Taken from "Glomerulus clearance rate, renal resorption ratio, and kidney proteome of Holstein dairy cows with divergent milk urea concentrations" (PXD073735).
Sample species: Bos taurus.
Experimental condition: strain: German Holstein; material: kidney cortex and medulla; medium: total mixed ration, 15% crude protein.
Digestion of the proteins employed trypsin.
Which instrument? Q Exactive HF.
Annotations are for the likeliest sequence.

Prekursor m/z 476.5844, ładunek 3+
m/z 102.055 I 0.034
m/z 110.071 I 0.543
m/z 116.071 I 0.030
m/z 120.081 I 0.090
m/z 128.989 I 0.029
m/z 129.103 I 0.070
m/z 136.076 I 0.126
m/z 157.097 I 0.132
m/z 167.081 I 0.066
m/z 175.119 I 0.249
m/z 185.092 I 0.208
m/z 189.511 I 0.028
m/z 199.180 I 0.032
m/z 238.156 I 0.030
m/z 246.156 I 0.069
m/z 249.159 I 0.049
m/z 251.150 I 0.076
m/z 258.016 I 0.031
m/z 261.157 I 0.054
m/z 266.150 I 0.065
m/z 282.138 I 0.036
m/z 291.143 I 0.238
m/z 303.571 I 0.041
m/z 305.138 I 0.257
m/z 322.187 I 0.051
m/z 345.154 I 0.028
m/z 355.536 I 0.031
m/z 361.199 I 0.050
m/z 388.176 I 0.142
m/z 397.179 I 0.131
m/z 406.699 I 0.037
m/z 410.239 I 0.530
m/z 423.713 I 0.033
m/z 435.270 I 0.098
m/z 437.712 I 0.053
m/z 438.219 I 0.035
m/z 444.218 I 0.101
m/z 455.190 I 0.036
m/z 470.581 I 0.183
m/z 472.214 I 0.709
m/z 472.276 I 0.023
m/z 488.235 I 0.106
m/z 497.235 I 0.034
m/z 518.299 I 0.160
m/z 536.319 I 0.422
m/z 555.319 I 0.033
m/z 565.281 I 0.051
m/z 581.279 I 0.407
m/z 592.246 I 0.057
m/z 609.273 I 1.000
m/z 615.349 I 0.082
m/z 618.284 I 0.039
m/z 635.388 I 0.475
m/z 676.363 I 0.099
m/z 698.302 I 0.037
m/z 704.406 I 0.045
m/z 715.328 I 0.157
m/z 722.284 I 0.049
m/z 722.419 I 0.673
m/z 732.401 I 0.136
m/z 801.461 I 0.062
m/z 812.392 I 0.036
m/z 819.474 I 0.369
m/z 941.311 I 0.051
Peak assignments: [(175.119, "y1 +R"), (322.187, "y2 +F"), (435.270, "y3 +L"), (536.319, "y4 +T"), (635.388, "y5 +V"), (722.419, "y6 +S"), (819.474, "y7 +P"), (410.239, "y7^2"), (472.214, "b4"), (609.273, "b5 +H"), (305.138, "b5^2"), (397.179, "b7^2 +PS"), (497.235, "b9^2 +VT"), (704.406, "y6-H2O"), (801.461, "y7-H2O"), (455.190, "b4-NH3"), (592.246, "b5-NH3"), (345.154, "b6-NH3^2"), (388.176, "b7-H2O^2"), (437.712, "b8-H2O^2"), (488.235, "b9-H2O^2"), (444.218, "a4"), (581.279, "a5"), (470.581, "parent-H2O^3"), (157.097, "int PS-CO"), (167.081, "int PS-H2O"), (185.092, "int PS"), (102.055, "imm. E"), (110.071, "imm. H"), (120.081, "imm. F")]
ID: REGEHPSVTLFR (prob. 99%)
PTMs: none | Calculated monoisotopic mass: 1426.7317 Da | Bonds covered: 8 of 11 | Protein: N-acyl-aliphatic-L-amino acid amidohydrolase (ACY1, F6REA4) | Specificity: one end was not made by the enzyme